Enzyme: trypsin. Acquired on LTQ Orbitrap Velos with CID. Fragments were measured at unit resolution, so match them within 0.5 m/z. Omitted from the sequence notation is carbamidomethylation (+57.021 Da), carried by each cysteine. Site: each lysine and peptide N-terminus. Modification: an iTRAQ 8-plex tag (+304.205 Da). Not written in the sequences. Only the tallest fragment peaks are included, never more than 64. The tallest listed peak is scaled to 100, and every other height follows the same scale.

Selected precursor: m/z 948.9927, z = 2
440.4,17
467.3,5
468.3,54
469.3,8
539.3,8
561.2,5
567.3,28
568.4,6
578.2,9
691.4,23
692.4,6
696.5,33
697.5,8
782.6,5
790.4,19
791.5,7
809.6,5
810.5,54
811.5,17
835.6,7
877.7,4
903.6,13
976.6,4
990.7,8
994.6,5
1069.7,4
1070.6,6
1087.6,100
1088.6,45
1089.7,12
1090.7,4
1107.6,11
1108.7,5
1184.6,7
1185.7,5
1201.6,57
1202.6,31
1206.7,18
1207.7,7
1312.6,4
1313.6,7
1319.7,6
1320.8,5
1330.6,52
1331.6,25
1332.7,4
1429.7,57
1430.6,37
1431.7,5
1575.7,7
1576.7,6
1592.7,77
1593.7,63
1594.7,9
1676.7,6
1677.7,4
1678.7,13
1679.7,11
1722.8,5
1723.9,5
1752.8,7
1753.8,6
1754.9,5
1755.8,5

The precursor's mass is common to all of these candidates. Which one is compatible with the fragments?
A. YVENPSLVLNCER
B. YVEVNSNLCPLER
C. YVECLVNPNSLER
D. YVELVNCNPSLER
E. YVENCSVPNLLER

YVENPSLVLNCER (A). Matching b and y ions: 19 for A, 8 for B, 8 for C, 10 for D and 10 for E.

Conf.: 0.99
Annotation:
578.2: y4
691.4: y5 +L
790.4: y6 +V
903.6: y7 +L
990.7: y8 +S
1087.6: y9 +P
1201.6: y10 +N
1330.6: y11 +E
1429.7: y12 +V
468.3: b1 +Y
567.3: b2 +V
696.5: b3 +E
810.5: b4 +N
994.6: b6 +PS
1107.6: b7 +L
1206.7: b8 +V
1319.7: b9 +L
1722.8: b12 +NCE
561.2: y4-17
1069.7: y9-18
1070.6: y9-17
1184.6: y10-17
1312.6: y11-18
1313.6: y11-17
976.6: b6-18
440.4: a1
539.3: a2
782.6: a4
469.3: b1 M+1
568.4: b2 M+1
692.4: y5 M+1
697.5: b3 M+1
791.5: y6 M+1
811.5: b4 M+1
1088.6: y9 M+1
1108.7: b7 M+1
1185.7: y10-17 M+1
1202.6: y10 M+1
1207.7: b8 M+1
1320.8: b9 M+1
1331.6: y11 M+1
1430.6: y12 M+1
1723.9: b12 M+1